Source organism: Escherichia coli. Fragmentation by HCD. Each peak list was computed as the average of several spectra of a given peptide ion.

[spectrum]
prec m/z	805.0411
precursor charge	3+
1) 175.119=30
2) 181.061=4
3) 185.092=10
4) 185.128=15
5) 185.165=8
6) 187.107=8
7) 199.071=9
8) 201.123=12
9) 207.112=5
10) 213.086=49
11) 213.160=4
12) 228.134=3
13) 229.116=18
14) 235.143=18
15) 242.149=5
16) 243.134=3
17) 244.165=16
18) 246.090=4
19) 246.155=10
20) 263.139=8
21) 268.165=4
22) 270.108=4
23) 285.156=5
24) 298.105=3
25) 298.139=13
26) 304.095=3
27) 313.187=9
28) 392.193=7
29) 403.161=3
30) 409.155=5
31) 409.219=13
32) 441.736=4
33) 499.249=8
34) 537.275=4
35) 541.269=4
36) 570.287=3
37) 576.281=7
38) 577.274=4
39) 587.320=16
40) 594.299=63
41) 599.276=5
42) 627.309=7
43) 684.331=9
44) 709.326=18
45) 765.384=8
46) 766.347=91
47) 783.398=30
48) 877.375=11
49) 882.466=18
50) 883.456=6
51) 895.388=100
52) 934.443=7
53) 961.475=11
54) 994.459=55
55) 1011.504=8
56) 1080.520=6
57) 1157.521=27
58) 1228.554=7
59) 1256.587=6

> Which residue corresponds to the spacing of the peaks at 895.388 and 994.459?
Spacing 99.071 -> valine (V), residue mass 99.068.

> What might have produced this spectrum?
ALQGEQGVVEC(+71.04)AYVEGDGQYAR
Probability: 0.99

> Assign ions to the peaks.
175.12 → y1
246.16 → y2
409.22 → y3
537.28 → y4
594.30 → y5
709.33 → y6
766.35 → y7
895.39 → y8
994.46 → y9
1157.52 → y10
1228.55 → y11
185.13 → b2
313.19 → b3
499.25 → b5
627.31 → b6
684.33 → b7
783.40 → b8
882.47 → b9
1011.50 → b10
1256.59 → b12
392.19 → y3-NH3
577.27 → y5-NH3
877.38 → y8-H2O
765.38 → b8-H2O
201.12 → int VE-CO
229.12 → int VE
235.14 → int YV-CO
242.15 → int LQ
246.09 → int C(+71.04)A
263.14 → int YV
285.16 → int QGV
304.10 → int EC(+71.04)
403.16 → int VEC(+71.04)
409.16 → int C(+71.04)AY
883.46 → b9 iso1

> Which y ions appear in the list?
y1, y2, y3, y4, y5, y6, y7, y8, y9, y10 and y11.

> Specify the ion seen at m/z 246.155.
The peak at m/z 246.155 is assigned to y2, which represents the last 2 residues (AR), charge 1+.

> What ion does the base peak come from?
The peak at m/z 895.388 is y8: the last 8 residues (EGDGQYAR), charge 1+.